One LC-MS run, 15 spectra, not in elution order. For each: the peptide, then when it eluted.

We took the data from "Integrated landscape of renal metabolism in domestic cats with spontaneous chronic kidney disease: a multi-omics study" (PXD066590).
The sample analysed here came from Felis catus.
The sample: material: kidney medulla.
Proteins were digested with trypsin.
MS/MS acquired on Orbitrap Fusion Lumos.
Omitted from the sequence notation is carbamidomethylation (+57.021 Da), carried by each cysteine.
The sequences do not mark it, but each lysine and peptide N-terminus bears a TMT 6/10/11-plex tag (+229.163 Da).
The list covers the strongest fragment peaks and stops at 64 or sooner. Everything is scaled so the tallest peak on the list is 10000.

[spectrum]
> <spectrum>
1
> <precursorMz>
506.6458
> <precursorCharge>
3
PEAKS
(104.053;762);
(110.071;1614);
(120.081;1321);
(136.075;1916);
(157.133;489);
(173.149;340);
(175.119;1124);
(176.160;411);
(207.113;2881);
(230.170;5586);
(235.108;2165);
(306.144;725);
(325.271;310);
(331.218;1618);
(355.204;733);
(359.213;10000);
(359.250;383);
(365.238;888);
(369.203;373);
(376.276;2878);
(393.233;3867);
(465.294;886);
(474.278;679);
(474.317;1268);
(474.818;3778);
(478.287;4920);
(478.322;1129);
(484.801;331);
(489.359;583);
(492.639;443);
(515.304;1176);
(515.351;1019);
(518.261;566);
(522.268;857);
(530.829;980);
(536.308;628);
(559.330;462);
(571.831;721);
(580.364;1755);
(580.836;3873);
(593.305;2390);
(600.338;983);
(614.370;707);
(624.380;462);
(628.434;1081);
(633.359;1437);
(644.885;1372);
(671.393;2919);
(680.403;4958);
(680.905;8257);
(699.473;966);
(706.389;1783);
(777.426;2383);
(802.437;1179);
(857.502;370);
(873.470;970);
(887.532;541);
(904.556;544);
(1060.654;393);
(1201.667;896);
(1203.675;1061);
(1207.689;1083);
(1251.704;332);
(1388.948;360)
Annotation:
  376.276 y1 +K
  904.556 y6
  1060.654 y8 +GV
  530.829 y8++
  580.364 y9++ +V
  359.213 b1 +E
  515.304 b3 +VG
  614.370 b4 +V
  671.393 b5 +G
  802.437 b6 +M
  873.470 b7 +A
  571.831 b9++ +LR
  359.250 y1-NH3
  515.351 y2-NH3
  628.434 y3-NH3
  699.473 y4-NH3
  887.532 y6-NH3
  331.218 a1
  104.053 imm. M
  230.170 intact tag
Suggested sequence: EVGVGMALRK (99%)
Elution time: 47.1 minutes

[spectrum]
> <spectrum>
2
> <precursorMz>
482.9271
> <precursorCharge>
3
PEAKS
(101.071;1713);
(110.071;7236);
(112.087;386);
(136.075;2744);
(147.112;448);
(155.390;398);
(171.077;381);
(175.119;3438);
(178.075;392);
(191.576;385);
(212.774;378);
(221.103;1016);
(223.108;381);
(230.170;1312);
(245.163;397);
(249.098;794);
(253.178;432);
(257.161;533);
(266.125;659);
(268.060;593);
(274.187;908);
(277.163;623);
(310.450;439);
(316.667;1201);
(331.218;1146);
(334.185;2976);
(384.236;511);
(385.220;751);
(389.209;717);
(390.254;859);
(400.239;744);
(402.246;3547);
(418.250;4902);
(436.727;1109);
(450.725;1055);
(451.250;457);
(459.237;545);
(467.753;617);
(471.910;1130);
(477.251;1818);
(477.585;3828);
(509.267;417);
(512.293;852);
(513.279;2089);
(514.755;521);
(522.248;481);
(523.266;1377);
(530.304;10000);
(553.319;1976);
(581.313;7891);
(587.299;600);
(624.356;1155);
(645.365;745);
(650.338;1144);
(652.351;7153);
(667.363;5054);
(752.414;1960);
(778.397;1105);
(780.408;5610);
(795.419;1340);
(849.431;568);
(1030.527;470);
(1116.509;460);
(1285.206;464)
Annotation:
  175.119 y1 +R
  274.187 y2 +V
  402.246 y3 +Q
  530.304 y4 +Q
  667.363 y5 +H
  334.185 y5++
  795.419 y6 +Q
  331.218 b1 +T
  418.250 b2 +S
  581.313 b3 +Y
  652.351 b4 +A
  780.408 b5 +Q
  459.237 b6++ +H
  523.266 b7++ +Q
  587.299 b8++ +Q
  257.161 y2-NH3
  384.236 y3-H2O
  385.220 y3-NH3
  512.293 y4-H2O
  513.279 y4-NH3
  650.338 y5-NH3
  778.397 y6-NH3
  849.431 y7-NH3
  400.239 b2-H2O
  450.725 b6-NH3++
  514.755 b7-NH3++
  390.254 a2
  553.319 a3
  624.356 a4
  752.414 a5
  477.251 p-NH3+++
  266.125 int(QH)
  101.071 imm. Q
  110.071 imm. H
  112.087 imm. R-NH3
  136.075 imm. Y
  230.170 intact tag
Suggested sequence: TSYAQHQQVR (99%)
Elution time: 16.0 minutes

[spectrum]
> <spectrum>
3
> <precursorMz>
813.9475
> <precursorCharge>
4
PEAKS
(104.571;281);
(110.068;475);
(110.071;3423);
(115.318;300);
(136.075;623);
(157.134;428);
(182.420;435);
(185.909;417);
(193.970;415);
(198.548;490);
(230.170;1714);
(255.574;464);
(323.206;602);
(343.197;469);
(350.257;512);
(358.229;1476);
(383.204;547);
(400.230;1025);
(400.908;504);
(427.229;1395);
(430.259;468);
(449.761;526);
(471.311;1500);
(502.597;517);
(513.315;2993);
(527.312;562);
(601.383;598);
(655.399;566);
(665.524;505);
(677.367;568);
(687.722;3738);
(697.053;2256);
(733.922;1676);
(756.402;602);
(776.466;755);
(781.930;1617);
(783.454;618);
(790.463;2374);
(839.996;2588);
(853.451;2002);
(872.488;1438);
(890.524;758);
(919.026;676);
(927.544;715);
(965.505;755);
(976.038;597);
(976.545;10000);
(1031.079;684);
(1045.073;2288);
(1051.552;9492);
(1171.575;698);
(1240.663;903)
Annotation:
  400.230 y3 +PQR
  513.315 y4 +L
  756.402 y6 +QD
  853.451 y7 +P
  427.229 y7++
  1051.552 y9 +PT
  358.229 b1 +Q
  471.311 b2 +L
  655.399 b4 +PS
  783.454 b6 +AG
  733.922 b10++
  790.463 b11++ +L
  839.996 b12++ +V
  890.524 b13++ +T
  919.026 b14++ +G
  976.545 b15++ +D
  1045.073 b16++ +H
  697.053 b16+++
  383.204 y3-NH3
  110.071 imm. H
  230.170 intact tag
Suggested sequence: QLPSAGPDKNLVTGDHIPTPQDLPQR (99%)
Elution time: 101.8 minutes

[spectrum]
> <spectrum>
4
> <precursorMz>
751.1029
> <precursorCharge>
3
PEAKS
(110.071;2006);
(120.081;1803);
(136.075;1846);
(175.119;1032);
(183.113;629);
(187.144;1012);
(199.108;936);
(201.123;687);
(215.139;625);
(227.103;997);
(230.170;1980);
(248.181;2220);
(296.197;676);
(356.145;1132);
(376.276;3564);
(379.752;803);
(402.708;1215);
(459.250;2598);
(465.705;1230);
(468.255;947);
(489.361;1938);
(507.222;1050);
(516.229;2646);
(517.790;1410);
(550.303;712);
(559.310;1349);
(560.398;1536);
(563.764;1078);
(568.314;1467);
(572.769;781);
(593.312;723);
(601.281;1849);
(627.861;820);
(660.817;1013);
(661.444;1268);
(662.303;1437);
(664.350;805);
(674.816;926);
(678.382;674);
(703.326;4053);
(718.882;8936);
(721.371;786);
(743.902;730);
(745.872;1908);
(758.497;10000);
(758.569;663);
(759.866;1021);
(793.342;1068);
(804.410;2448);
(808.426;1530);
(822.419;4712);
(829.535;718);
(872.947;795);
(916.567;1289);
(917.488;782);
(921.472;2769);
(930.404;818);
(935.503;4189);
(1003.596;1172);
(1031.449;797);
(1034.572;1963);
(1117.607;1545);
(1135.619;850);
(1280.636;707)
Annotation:
  376.276 y1 +K
  489.361 y2 +I
  560.398 y3 +A
  661.444 y4 +T
  758.497 y5 +P
  379.752 y5++
  829.535 y6 +A
  916.567 y7 +S
  1003.596 y8 +S
  593.312 b3 +YEA
  664.350 b4 +A
  721.371 b5 +G
  822.419 b6 +T
  935.503 b7 +L
  1034.572 b8 +V
  1135.619 b9 +T
  804.410 b6-H2O
  917.488 b7-H2O
  1117.607 b9-H2O
  136.075 imm. Y
  230.170 intact tag
Suggested sequence: YEAAGTLVTLSSAPTAIK (99%)
Elution time: 130.0 minutes

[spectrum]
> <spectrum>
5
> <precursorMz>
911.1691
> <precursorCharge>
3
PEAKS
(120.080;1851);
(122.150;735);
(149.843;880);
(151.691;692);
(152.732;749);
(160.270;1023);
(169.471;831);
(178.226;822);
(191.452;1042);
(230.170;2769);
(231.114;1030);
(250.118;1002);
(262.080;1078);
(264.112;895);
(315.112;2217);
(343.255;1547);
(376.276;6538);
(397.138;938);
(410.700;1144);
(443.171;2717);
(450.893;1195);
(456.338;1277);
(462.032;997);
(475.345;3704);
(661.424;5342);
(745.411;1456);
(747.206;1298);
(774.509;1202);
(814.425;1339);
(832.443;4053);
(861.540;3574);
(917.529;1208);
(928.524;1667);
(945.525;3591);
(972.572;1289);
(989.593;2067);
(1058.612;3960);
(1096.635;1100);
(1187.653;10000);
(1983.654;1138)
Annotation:
  376.276 y1 +K
  475.345 y2 +V
  661.424 y3 +W
  774.509 y4 +L
  861.540 y5 +S
  989.593 y6 +Q
  343.255 b1 +L
  456.338 b2 +L
  745.411 b4 +CE
  832.443 b5 +S
  945.525 b6 +L
  1058.612 b7 +L
  1187.653 b8 +E
  972.572 y6-NH3
  814.425 b5-H2O
  917.529 a6
  315.112 int(PGC)
  443.171 int(PGCQ)
  230.170 intact tag
Suggested sequence: LLCESLLEPGCQLQSLWVK (99%)
Elution time: 156.4 minutes

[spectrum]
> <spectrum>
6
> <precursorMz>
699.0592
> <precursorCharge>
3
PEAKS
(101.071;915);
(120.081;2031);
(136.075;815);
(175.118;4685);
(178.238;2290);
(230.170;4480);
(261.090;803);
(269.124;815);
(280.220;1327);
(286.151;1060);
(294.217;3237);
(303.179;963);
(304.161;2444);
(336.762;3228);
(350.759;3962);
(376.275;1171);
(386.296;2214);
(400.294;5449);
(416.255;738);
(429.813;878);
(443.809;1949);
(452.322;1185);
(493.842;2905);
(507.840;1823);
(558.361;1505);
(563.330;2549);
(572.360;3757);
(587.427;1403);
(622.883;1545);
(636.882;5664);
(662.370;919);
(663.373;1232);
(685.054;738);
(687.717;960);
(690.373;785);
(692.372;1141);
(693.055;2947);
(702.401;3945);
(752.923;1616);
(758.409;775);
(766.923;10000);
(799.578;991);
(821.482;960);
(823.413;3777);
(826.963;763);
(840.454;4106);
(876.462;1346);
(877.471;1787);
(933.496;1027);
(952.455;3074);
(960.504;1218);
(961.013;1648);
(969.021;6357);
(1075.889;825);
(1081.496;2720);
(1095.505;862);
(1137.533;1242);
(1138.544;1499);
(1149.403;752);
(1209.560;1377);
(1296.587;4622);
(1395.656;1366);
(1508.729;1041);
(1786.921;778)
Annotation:
  175.118 y1 +R
  303.179 y2 +Q
  563.330 y4 +FI
  692.372 y5 +E
  823.413 y6 +M
  952.455 y7 +E
  1081.496 y8 +E
  1209.560 y9 +Q
  1296.587 y10 +S
  1395.656 y11 +V
  1508.729 y12 +L
  587.427 b1 +K
  294.217 b1++
  350.759 b2++ +L
  799.578 b3 +V
  400.294 b3++
  443.809 b4++ +S
  507.840 b5++ +Q
  572.360 b6++ +E
  636.882 b7++ +E
  702.401 b8++ +M
  766.923 b9++ +E
  840.454 b10++ +F
  286.151 y2-NH3
  758.409 b9-NH3++
  693.055 p-H2O+++
  261.090 int(EM)
  101.071 imm. Q
  120.081 imm. F
  230.170 intact tag
Suggested sequence: KLVSQEEMEFIQR (99%)
Elution time: 90.9 minutes

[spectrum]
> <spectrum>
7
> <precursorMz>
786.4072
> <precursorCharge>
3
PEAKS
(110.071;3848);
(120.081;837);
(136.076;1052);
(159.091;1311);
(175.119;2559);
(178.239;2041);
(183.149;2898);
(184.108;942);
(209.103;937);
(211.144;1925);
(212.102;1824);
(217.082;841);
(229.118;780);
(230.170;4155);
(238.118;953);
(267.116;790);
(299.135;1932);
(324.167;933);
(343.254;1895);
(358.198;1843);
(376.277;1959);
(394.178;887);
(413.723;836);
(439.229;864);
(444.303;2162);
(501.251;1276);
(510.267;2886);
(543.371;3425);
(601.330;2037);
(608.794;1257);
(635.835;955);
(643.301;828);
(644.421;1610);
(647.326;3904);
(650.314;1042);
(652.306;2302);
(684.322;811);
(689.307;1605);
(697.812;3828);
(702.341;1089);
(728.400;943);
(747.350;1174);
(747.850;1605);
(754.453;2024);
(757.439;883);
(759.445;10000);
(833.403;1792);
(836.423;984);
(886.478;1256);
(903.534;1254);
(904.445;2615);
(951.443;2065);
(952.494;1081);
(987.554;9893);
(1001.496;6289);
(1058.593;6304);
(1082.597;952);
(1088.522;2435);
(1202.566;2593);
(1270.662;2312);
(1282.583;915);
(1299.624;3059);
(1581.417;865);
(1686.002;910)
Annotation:
  175.119 y1 +R
  439.229 y3 +TY
  510.267 y4 +A
  647.326 y5 +H
  324.167 y5++
  833.403 y6 +W
  904.445 y7 +A
  1001.496 y8 +P
  501.251 y8++
  1088.522 y9 +S
  1202.566 y10 +N
  1299.624 y11 +P
  650.314 y11++
  343.254 b1 +L
  444.303 b2 +T
  543.371 b3 +V
  644.421 b4 +T
  759.445 b5 +D
  987.554 b7 +LD
  1058.593 b8 +A
  184.108 int(PN-CO)
  209.103 int(HA)
  212.102 int(PN)
  217.082 int(TD)
  229.118 int(DL)
  299.135 int(PNS)
  110.071 imm. H
  136.076 imm. Y
  159.091 imm. W
  230.170 intact tag
Suggested sequence: LTVTDLDAPNSPAWHATYR (99%)
Elution time: 108.4 minutes

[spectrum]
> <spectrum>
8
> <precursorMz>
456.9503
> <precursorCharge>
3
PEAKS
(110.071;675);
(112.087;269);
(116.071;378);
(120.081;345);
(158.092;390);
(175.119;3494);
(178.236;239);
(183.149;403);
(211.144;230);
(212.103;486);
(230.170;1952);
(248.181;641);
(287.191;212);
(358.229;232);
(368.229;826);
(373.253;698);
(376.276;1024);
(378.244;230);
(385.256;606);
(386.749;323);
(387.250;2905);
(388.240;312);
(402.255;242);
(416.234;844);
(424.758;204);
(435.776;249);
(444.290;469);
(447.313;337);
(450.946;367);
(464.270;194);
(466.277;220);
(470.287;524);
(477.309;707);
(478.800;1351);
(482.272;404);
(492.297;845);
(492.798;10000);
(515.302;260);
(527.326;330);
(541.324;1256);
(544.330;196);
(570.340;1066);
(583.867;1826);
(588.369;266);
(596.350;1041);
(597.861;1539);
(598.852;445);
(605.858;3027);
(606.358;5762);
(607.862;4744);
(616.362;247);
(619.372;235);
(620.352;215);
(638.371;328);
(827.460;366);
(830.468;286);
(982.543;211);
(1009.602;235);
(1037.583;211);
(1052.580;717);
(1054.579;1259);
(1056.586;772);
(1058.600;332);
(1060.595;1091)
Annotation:
  175.119 y1 +R
  385.256 y3 +PL
  596.350 y5 +PN
  477.309 y6++ +K
  287.191 b1 +G
  416.234 b2 +E
  387.250 b3++ +K
  435.776 b4++ +P
  492.798 b5++ +N
  541.324 b6++ +P
  597.861 b7++ +L
  158.092 y1-NH3
  368.229 y3-NH3
  482.272 y4-NH3
  378.244 b3-H2O++
  388.240 a2
  450.946 p-H2O+++
  183.149 int(PL-CO)
  211.144 int(PL)
  212.103 int(PN)
  112.087 imm. R-NH3
  230.170 intact tag
Suggested sequence: GEKPNPLR (99%)
Elution time: 23.1 minutes

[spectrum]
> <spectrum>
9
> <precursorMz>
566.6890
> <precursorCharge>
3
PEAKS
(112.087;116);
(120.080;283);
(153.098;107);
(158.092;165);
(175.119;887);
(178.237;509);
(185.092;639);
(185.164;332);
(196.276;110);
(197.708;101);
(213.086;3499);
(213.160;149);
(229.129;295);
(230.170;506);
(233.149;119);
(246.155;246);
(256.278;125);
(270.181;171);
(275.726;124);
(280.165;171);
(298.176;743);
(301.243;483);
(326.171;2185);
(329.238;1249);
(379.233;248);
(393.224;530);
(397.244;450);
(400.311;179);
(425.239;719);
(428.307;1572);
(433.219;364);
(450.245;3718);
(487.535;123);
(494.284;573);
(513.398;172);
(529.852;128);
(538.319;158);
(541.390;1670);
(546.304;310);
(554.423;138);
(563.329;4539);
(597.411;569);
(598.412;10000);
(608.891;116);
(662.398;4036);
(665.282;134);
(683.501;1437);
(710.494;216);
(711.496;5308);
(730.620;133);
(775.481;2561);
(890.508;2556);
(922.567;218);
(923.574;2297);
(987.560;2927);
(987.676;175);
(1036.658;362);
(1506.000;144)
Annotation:
  175.119 y1 +R
  246.155 y2 +A
  393.224 y3 +F
  450.245 y4 +G
  563.329 y5 +I
  662.398 y6 +V
  775.481 y7 +I
  890.508 y8 +D
  987.560 y9 +P
  494.284 y9++
  329.238 b1 +V
  428.307 b2 +V
  541.390 b3 +L
  598.412 b4 +G
  711.496 b5 +I
  923.574 b7 +PD
  1036.658 b8 +I
  158.092 y1-NH3
  229.129 y2-NH3
  433.219 y4-NH3
  546.304 y5-NH3
  301.243 a1
  400.311 a2
  513.398 a3
  683.501 a5
  185.092 int(PD-CO)
  185.164 int(VL-CO)
  213.086 int(PD)
  213.160 int(VL)
  270.181 int(VLG)
  326.171 int(IPD)
  425.239 int(PDIV)
  538.319 int(PDIVI)
  112.087 imm. R-NH3
  120.080 imm. F
  230.170 intact tag
Suggested sequence: VVLGIPDIVIGFAR (99%)
Elution time: 158.7 minutes

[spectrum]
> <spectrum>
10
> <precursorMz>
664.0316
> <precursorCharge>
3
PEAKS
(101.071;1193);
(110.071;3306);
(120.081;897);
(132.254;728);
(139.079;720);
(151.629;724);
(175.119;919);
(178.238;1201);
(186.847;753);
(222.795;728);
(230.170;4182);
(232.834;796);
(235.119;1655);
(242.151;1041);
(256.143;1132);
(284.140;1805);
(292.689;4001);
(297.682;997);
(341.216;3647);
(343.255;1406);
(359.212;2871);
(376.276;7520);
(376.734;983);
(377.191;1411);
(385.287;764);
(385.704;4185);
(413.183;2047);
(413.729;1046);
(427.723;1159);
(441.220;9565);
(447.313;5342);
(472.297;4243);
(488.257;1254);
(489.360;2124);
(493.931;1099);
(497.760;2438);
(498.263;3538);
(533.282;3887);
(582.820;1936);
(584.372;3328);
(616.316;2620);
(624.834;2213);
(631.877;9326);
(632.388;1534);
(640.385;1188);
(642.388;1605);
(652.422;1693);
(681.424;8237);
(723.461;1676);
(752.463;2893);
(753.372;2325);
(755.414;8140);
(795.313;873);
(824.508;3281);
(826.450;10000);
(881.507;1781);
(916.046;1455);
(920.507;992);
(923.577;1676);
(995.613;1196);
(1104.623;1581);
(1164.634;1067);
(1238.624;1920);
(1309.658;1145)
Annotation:
  376.276 y1 +K
  447.313 y2 +A
  584.372 y3 +H
  292.689 y3++
  681.424 y4 +P
  341.216 y4++
  752.463 y5 +A
  376.734 y5++
  881.507 y6 +E
  1164.634 y8 +PW
  582.820 y8++
  359.212 b1 +E
  472.297 b2 +I
  640.385 b4 +PA
  755.414 b5 +D
  826.450 b6 +A
  1238.624 b9 +PWE
  1309.658 b10 +A
  235.119 int(PH)
  256.143 int(PW-CO)
  284.140 int(PW)
  377.191 int(APHA)
  413.183 int(PWE)
  110.071 imm. H
  230.170 intact tag
Suggested sequence: EIPADAPWEAPHAK (99%)
Elution time: 72.1 minutes

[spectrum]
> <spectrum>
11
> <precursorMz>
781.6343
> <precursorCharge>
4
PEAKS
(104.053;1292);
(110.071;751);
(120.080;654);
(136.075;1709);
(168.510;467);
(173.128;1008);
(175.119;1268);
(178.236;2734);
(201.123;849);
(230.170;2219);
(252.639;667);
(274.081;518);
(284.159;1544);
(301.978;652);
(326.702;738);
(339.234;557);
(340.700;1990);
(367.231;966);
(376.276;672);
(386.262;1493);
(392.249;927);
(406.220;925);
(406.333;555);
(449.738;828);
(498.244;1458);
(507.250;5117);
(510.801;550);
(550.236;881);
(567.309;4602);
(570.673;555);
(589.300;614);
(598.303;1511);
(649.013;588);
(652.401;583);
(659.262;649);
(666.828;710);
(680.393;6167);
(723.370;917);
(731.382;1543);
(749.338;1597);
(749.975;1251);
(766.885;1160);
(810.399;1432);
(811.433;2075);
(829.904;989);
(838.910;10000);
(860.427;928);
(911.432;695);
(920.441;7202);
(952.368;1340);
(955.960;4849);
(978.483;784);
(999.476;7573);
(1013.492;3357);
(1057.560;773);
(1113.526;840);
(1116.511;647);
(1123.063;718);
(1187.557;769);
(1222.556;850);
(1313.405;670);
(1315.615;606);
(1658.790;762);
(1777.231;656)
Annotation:
  175.119 y1 +R
  550.236 y4 +QSC
  749.338 y6 +QA
  666.828 y11++
  723.370 y12++ +I
  766.885 y13++ +S
  810.399 y14++ +S
  838.910 y15++ +G
  920.441 y16++ +Y
  955.960 y17++ +A
  999.476 y18++ +S
  1113.526 y20++ +DL
  367.231 b1 +H
  567.309 b3 +EA
  284.159 b3++
  680.393 b4 +L
  340.700 b4++
  811.433 b5 +M
  406.220 b5++
  449.738 b6++ +S
  1013.492 b7 +D
  507.250 b7++
  1116.511 y9-NH3
  1187.557 y10-NH3
  1315.615 y11-NH3
  1658.790 y15-H2O
  829.904 y15-H2O++
  911.432 y16-H2O++
  498.244 b7-H2O++
  598.303 b9-H2O++
  339.234 a1
  652.401 a4
  173.128 int(LS-CO)
  201.123 int(LS)
  104.053 imm. M
  110.071 imm. H
  136.075 imm. Y
  230.170 intact tag
Suggested sequence: HEALMSDLSAYGSSIQALRDQAQSCR (99%)
Elution time: 119.2 minutes

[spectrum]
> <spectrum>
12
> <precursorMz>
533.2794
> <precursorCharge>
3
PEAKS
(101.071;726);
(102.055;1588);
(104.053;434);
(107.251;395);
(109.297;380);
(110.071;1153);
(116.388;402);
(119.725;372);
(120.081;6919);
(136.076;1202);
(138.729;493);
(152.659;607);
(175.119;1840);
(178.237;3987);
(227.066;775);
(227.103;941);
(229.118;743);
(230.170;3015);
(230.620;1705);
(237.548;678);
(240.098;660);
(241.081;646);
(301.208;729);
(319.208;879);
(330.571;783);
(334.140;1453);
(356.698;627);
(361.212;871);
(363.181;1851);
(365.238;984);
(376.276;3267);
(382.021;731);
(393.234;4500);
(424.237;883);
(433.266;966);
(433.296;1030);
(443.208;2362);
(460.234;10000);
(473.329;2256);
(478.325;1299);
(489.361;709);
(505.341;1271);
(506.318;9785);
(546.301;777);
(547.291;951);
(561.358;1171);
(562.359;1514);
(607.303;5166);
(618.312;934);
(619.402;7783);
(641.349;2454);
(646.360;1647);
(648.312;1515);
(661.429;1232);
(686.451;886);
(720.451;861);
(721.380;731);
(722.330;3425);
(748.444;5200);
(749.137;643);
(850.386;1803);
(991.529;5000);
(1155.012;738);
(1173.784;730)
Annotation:
  175.119 y1 +R
  363.181 y3 +GM
  460.234 y4 +P
  230.620 y4++
  607.303 y5 +F
  722.330 y6 +D
  850.386 y7 +Q
  393.234 b1 +Y
  506.318 b2 +L
  619.402 b3 +L
  748.444 b4 +E
  991.529 b6 +QD
  443.208 y4-NH3
  365.238 a1
  478.325 a2
  720.451 a4
  101.071 imm. Q
  102.055 imm. E
  104.053 imm. M
  120.081 imm. F
  136.076 imm. Y
  230.170 intact tag
Suggested sequence: YLLEQDFPGMR (99%)
Elution time: 129.0 minutes

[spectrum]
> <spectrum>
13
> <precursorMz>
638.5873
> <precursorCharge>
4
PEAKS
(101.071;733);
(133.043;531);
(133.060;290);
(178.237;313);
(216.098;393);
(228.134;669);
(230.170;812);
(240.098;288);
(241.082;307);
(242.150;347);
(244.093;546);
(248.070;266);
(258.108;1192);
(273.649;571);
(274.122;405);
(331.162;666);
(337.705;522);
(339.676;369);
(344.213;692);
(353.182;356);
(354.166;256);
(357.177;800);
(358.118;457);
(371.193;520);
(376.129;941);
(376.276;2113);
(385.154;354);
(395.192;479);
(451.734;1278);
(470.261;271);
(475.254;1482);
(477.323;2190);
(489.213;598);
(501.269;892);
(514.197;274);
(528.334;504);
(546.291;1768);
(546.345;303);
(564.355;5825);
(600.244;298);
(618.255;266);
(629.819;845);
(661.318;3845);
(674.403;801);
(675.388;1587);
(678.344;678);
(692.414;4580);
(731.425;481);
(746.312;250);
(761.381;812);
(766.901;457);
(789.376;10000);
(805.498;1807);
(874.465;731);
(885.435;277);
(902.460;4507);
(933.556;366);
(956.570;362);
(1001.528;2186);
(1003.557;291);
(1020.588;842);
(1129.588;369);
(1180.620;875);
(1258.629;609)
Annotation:
  376.276 y1 +K
  477.323 y2 +T
  564.355 y3 +S
  692.414 y4 +Q
  805.498 y5 +I
  933.556 y6 +Q
  1020.588 y7 +S
  1180.620 y8 +C
  344.213 b1 +N
  475.254 b2 +M
  546.291 b3 +A
  661.318 b4 +D
  789.376 b5 +Q
  902.460 b6 +I
  1001.528 b7 +V
  1129.588 b8 +Q
  1258.629 b9 +E
  546.345 y3-H2O
  674.403 y4-H2O
  675.388 y4-NH3
  337.705 y4-H2O++
  1003.557 y7-NH3
  766.901 y11-H2O++
  885.435 b6-NH3
  761.381 a5
  874.465 a6
  216.098 int(SQ)
  228.134 int(VQ)
  240.098 int(QE-H2O)
  242.150 int(QI)
  244.093 int(DQ)
  248.070 int(CS)
  258.108 int(QE)
  274.122 int(IC)
  353.182 int(QEI-H2O)
  357.177 int(DQI)
  358.118 int(CSQ-H2O)
  371.193 int(QEI)
  376.129 int(CSQ)
  470.261 int(IVQE)
  489.213 int(ICSQ)
  101.071 imm. Q
  133.043 imm. C(cam)
  230.170 intact tag
Suggested sequence: NMADQIVQEICSQIQSTK (99%)
Elution time: 154.2 minutes

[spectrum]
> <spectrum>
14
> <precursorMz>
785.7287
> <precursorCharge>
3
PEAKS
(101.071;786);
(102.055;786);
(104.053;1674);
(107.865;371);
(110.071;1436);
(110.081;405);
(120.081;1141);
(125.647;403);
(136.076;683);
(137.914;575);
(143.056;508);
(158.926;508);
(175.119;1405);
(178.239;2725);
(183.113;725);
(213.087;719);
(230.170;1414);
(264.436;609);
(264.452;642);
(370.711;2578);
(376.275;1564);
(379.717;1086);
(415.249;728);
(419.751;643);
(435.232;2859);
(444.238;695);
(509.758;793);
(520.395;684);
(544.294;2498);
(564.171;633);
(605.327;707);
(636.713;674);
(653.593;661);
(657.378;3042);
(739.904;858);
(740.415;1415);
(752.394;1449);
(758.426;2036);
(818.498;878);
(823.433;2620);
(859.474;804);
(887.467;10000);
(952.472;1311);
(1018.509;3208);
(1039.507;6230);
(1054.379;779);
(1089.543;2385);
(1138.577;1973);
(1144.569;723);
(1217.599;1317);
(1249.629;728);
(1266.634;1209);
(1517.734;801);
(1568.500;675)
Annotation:
  175.119 y1 +R
  605.327 y5
  752.394 y6 +F
  823.433 y7 +A
  952.472 y8 +E
  1039.507 y9 +S
  1138.577 y10 +V
  1266.634 y11 +Q
  415.249 b2 +GQ
  544.294 b3 +E
  657.378 b4 +L
  758.426 b5 +T
  887.467 b6 +E
  1018.509 b7 +M
  1089.543 b8 +A
  1217.599 b9 +Q
  740.415 b5-H2O
  859.474 a6
  101.071 imm. Q
  102.055 imm. E
  104.053 imm. M
  120.081 imm. F
  230.170 intact tag
Suggested sequence: GQELTEMAQVSEAFTETVR (99%)
Elution time: 146.7 minutes

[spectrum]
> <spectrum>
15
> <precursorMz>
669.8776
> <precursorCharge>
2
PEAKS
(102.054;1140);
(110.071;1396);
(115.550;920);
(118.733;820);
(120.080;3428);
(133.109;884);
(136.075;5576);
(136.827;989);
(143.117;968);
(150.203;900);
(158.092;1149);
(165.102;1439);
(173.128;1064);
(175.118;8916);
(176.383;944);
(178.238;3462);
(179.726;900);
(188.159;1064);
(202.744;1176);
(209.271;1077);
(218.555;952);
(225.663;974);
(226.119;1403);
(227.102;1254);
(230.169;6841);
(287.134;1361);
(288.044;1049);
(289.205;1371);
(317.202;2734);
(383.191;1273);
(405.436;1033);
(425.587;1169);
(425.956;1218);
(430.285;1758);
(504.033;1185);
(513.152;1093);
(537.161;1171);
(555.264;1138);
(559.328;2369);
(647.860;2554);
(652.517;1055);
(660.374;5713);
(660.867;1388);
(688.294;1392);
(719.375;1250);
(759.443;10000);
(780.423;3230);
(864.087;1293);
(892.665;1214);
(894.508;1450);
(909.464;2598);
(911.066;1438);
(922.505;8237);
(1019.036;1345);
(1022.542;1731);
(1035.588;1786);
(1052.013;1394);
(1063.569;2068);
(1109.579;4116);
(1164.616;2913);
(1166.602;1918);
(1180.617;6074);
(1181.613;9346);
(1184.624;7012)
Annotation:
  175.118 y1 +R
  780.423 y6
  909.464 y7 +E
  1022.542 y8 +L
  317.202 b1 +S
  430.285 b2 +L
  559.328 b3 +E
  660.374 b4 +T
  759.443 b5 +V
  922.505 b6 +Y
  1035.588 b7 +L
  158.092 y1-NH3
  287.134 y2-NH3
  289.205 a1
  894.508 a6
  660.867 p-H2O++
  102.054 imm. E
  136.075 imm. Y
  230.169 intact tag
Suggested sequence: SLETVYLER (99%)
Elution time: 73.5 minutes